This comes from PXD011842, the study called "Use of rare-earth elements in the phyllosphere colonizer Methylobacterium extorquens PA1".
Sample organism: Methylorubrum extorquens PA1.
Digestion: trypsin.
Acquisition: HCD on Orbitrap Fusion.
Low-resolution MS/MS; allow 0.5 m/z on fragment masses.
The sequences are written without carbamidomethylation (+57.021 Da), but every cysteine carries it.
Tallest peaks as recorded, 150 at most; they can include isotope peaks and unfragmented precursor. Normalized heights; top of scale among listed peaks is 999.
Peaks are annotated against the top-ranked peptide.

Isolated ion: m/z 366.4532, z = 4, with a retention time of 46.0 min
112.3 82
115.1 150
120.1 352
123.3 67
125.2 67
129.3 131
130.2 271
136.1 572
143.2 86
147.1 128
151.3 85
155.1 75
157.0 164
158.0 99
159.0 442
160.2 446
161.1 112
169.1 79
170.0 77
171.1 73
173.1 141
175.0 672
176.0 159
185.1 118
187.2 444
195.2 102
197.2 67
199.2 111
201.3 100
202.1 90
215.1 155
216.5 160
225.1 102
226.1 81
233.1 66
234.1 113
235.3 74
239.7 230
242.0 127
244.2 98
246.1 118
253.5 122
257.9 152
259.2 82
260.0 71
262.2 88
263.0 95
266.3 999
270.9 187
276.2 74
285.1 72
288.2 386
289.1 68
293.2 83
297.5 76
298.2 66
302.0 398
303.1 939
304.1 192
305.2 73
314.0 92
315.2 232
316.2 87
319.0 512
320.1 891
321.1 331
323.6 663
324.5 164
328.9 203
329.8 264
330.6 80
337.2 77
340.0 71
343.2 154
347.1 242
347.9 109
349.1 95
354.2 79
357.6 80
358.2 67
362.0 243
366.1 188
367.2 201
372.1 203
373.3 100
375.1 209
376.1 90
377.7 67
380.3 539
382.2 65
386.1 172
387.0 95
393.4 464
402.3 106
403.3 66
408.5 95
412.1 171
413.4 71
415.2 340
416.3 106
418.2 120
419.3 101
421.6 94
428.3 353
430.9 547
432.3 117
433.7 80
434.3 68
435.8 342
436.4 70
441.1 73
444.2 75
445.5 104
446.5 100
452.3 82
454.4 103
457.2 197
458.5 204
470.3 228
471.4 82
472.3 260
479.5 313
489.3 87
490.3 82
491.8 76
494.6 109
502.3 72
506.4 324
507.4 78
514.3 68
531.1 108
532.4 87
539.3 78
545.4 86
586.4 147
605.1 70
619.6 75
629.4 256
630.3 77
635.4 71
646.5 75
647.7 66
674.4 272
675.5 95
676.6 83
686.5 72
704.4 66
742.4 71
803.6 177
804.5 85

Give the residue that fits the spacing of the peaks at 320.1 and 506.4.
They sit 186.3 apart, and that matches tryptophan (W) (residue mass 186.1).

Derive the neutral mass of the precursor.
Applying (m/z − 1.00728) × 4 yields 1461.784 Da.

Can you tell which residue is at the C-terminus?
R, that is, arginine.

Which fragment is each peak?
Imm-Y (136.1) | Imm-W (159.0) | y1 (175.0) | y4 2+ (266.3) | b4 2+ or b2-H2O (302.0) | b2 (320.1) | y5 2+ (323.6) | y6 2+ (380.3) | y7 2+ (430.9) | y3 (432.3) | y8 2+ (479.5) | b3 (506.4) | b3 M+1 (507.4) | y5 (646.5) | b5 (704.4)

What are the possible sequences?
  YRWPTIDVTRR, probability 0.99

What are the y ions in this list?
y1, y3, y4, y5, y6, y7 and y8.

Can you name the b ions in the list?
b2, b3 and b5.

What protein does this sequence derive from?
Putative pyruvate, phosphate dikinase regulatory protein (BK022_14095, A0A1S1P4X5), residues 243 to 253.

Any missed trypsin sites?
After R2 and R10; 2 in total.